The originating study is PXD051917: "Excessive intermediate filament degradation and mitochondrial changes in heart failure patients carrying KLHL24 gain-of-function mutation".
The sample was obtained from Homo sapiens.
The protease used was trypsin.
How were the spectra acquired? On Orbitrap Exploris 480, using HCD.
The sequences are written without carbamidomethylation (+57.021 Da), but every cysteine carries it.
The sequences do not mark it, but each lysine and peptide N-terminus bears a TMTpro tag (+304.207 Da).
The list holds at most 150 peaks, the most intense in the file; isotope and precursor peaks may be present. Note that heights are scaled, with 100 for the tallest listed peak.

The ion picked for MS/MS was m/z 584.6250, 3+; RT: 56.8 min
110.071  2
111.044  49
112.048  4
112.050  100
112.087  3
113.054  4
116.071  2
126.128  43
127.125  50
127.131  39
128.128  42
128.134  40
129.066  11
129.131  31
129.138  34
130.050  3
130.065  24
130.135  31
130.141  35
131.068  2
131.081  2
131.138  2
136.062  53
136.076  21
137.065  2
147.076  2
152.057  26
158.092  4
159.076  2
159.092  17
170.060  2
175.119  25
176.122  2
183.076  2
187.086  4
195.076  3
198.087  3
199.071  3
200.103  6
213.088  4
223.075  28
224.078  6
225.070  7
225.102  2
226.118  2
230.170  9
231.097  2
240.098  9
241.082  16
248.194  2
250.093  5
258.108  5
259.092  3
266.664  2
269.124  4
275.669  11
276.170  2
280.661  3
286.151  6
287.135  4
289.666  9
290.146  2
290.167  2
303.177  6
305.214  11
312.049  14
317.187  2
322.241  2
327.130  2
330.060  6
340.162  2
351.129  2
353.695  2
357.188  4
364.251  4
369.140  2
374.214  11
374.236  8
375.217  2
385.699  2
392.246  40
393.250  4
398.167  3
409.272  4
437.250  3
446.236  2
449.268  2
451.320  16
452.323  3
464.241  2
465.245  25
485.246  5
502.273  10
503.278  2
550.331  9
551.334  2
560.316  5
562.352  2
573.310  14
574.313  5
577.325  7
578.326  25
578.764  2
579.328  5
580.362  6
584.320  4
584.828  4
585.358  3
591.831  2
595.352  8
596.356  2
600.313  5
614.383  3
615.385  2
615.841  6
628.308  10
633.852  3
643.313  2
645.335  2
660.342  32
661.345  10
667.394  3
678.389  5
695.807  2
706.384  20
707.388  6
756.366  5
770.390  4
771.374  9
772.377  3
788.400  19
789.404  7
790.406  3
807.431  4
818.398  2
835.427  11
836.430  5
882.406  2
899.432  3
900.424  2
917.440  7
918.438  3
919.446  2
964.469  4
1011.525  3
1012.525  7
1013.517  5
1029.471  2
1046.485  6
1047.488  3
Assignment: SWQEEQSAQAQR
Confidence: 99%
Could also be: nothing close
PTMs: only the fixed ones | Elemental formula: C67[13C]7H115N21[15N]2O26 | Theoretical neutral mass: 1750.8559 Da | Error: -1.6 ppm | Matched intensity: 53% | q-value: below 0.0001 | From protein: Calcium-binding and coiled-coil domain-containing protein 1 (CALCOCO1, Q9P1Z2) | Organism: Homo sapiens | Observed mass: 1750.853 Da
Assigned peaks:
175.119  y1
303.177  y2
374.214  y3
502.273  y4
573.310  y5
660.342  y6
788.400  y7
917.440  y8
1046.485  y9
392.246  b1
578.326  b2
706.384  b3
835.427  b4
964.469  b5
158.092  y1-NH3
286.151  y2-NH3
357.188  y3-NH3
485.246  y4-NH3
643.313  y6-NH3
770.390  y7-H2O
771.374  y7-NH3
385.699  y7-H2O++
899.432  y8-H2O
900.424  y8-NH3
560.316  b2-H2O
818.398  b4-NH3
364.251  a1
550.331  a2
678.389  a3
807.431  a4
269.124  internal QSA-H2O
287.135  internal QSA
112.087  Imm-R-NH3
159.092  Imm-W
305.214  tag ion
126.128  reporter ion
127.125  reporter ion
127.131  reporter ion
128.128  reporter ion
128.134  reporter ion
129.131  reporter ion
129.138  reporter ion
130.135  reporter ion
130.141  reporter ion
131.138  reporter ion
176.122  y1 isotope
375.217  y3 isotope
393.250  b1 isotope
503.278  y4 isotope
551.334  a2 isotope
574.313  y5 isotope
579.328  b2 isotope
661.345  y6 isotope
707.388  b3 isotope
772.377  y7-NH3 isotope
789.404  y7 isotope
790.406  y7 2nd isotope
836.430  b4 isotope
918.438  y8 isotope
919.446  y8 2nd isotope
1047.488  y9 isotope